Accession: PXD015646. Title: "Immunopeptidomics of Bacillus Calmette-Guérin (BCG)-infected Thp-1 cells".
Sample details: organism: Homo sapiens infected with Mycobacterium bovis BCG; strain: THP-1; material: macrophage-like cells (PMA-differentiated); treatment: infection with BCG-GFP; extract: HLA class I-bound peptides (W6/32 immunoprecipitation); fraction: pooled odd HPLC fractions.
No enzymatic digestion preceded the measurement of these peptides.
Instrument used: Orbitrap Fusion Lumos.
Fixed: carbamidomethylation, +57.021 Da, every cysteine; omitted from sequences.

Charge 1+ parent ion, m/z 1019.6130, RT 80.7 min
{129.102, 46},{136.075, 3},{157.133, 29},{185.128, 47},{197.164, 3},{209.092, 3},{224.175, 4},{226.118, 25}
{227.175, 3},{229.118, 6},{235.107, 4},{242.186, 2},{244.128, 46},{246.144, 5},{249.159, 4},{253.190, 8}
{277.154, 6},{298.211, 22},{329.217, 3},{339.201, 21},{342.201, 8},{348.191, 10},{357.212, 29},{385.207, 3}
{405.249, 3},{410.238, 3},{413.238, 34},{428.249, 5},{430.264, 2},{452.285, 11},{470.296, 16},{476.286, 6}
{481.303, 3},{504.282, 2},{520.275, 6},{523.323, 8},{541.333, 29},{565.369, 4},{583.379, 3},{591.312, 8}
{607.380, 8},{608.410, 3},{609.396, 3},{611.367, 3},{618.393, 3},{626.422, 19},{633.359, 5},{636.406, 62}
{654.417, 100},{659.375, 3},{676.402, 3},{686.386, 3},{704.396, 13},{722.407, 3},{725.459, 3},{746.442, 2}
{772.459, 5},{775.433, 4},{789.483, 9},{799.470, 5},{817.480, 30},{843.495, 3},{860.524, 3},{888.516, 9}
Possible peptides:
- ALLDKLYAL: confident, 99%
Modified residues: none | Backbone bonds with an ion: 7 of 8 | From protein: U3 small nucleolar ribonucleoprotein protein IMP3 (IMP3, Q9NV31) | Residues: 78-86 | Neutral mass: 1018.606 Da
Annotated peaks: {"607.380": "y5", "722.407": "y6", "185.128": "b2", "298.211": "b3", "413.238": "b4", "541.333": "b5", "654.417": "b6", "817.480": "b7", "888.516": "b8", "348.191": "y3-H2O", "704.396": "y6-H2O", "523.323": "b5-H2O", "636.406": "b6-H2O", "799.470": "b7-H2O", "157.133": "a2", "626.422": "a6", "789.483": "a7", "860.524": "a8", "227.175": "int. LL", "229.118": "int. LD", "235.107": "int. YA", "242.186": "int. KL", "244.128": "int. DK", "249.159": "int. LY-CO", "277.154": "int. LY", "342.201": "int. LLD", "357.212": "int. LDK", "405.249": "int. KLY", "470.296": "int. LLDK", "476.286": "int. KLYA", "520.275": "int. DKLY", "136.075": "imm Y"}